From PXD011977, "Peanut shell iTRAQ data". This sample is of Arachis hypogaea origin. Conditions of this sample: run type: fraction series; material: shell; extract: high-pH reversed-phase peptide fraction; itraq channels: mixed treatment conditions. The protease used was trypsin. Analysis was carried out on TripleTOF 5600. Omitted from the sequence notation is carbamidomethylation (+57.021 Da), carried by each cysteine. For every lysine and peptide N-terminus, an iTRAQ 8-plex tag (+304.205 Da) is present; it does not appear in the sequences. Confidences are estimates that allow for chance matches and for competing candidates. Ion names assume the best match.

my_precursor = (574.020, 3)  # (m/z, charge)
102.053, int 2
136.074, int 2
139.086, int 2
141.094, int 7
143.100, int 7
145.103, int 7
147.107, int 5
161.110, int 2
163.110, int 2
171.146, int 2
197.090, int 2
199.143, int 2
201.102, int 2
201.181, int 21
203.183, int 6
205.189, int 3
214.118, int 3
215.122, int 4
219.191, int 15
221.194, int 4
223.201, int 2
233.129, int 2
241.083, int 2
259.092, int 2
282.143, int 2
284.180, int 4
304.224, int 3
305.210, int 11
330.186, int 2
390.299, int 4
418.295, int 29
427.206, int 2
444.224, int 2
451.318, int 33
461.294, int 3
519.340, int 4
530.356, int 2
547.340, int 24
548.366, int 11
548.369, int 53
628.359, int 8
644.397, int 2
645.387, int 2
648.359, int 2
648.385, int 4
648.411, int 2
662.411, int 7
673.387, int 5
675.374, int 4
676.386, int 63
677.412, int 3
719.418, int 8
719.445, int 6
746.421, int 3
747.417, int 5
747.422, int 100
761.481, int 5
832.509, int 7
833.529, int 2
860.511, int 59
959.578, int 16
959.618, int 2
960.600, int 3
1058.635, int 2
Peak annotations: y1 = 451.318 | y2 = 548.369 | y3 = 662.411 | y4 = 761.481 | b1 = 418.295 | b2 = 547.340 | b3 = 676.386 | b4 = 747.417 | b5 = 860.511 | b6 = 959.578 | b7 = 1058.635 | y2-H2O = 530.356 | y3-NH3 = 645.387 | a1 = 390.299 | a2 = 519.340 | a3 = 648.385 | a4 = 719.418 | a5 = 832.509 | int(VV) = 199.143 | int(VN) = 214.118 | int(EE-H2O) = 241.083 | int(EE) = 259.092 | cleaved tag = 305.210
Ranking:
- LEEALVVNPK 0.99
Elemental formula: C64[13C]14H134N18[15N]2O22
Calculated monoisotopic mass: 1719.0392 Da
Matched intensity: 56%
Cleavages seen: 9 of 9
Measured neutral mass: 1719.038 Da
Order not fixed by the main ion series: none